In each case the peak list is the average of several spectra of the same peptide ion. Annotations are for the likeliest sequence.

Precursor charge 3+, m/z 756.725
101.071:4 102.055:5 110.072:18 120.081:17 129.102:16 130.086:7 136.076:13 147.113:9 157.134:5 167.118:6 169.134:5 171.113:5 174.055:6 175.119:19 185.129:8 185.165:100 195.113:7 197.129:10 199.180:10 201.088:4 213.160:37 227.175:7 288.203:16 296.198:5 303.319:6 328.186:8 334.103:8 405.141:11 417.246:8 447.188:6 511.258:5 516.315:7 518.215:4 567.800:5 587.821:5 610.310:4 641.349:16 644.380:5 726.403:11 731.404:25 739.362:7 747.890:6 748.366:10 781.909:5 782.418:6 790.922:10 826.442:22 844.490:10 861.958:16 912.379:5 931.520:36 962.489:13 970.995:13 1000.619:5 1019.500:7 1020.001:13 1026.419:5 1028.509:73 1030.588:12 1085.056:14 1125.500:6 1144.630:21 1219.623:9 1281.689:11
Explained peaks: 185.165: a2, 1028.509: y18(2+), 213.160: b2, 931.520: y8, 731.404: y6, 826.442: y15(2+), 1144.630: y10, 175.119: y1, 110.072: immonium H, 861.958: y16(2+), 288.203: y2, 641.349: y11(2+), 1085.056: y19(2+), 970.995: y17(2+), 1020.001: y18-NH3(2+), 962.489: y17-NH3(2+), 1030.588: y9, 726.403: y13(2+), 405.141: int. DW[+31.9898]A, 1281.689: y11, 844.490: y7, 790.922: y14(2+), 328.186: b3, 334.103: int. DW[+31.9898], 417.246: y3, 516.315: y4, 1019.500: y18-H2O(2+), 447.188: int. LDW[+31.9898], 171.113: int. GL, 102.055: immonium E, 644.380: y5, 201.088: int. AE, 101.071: immonium Q
Candidate: VLDW[+31.9898]AAEGLHNVSISQVELR 0.99
Molecular formula: C99H158N28O33
Theoretical neutral mass: 2267.1546 Da
Bonds covered: 18 of 19
Organism: Escherichia coli

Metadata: organism=Escherichia coli. Fragmentation: HCD.